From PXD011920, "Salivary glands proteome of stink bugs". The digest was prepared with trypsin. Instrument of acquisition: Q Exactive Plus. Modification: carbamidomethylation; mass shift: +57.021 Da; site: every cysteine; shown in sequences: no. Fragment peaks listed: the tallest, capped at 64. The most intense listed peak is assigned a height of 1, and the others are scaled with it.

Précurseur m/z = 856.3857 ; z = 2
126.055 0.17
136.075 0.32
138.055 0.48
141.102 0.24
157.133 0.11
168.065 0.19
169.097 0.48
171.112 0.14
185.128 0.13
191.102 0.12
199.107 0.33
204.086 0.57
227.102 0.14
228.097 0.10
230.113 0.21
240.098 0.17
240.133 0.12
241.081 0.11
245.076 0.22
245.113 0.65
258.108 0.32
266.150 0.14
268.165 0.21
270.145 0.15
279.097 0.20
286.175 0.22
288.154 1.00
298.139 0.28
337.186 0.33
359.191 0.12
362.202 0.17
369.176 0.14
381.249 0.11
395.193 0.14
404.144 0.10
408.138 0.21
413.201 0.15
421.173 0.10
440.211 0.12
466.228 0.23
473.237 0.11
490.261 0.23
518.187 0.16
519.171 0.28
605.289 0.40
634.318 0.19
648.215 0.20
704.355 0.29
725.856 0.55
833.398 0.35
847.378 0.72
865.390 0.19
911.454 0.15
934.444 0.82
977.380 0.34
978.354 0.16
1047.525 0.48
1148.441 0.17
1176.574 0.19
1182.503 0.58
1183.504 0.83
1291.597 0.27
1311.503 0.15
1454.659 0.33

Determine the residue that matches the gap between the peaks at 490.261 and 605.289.
A gap of 115.028 fits aspartate (D), residue mass 115.027.

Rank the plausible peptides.
- QEYDELTEVDQNTK, probability 99%

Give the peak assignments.
mz,ion
136.075,imm Y
230.113,a2
240.098,b2-H2O
241.081,b2-NH3
258.108,b2
362.202,y3
404.144,b3-NH3
408.138,internal-EYD
421.173,b3
473.237,y4-NH3
490.261,y4
518.187,b4-H2O
519.171,b4-NH3
605.289,y5
648.215,b5-NH3
704.355,y6
833.398,y7
847.378,p-H2O^2+
934.444,y8
1047.525,y9
1176.574,y10
1291.597,y11
1454.659,y12

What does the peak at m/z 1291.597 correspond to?
For m/z 1291.597, the assignment is y11: the last 11 residues (DELTEVDQNTK), charge 1+.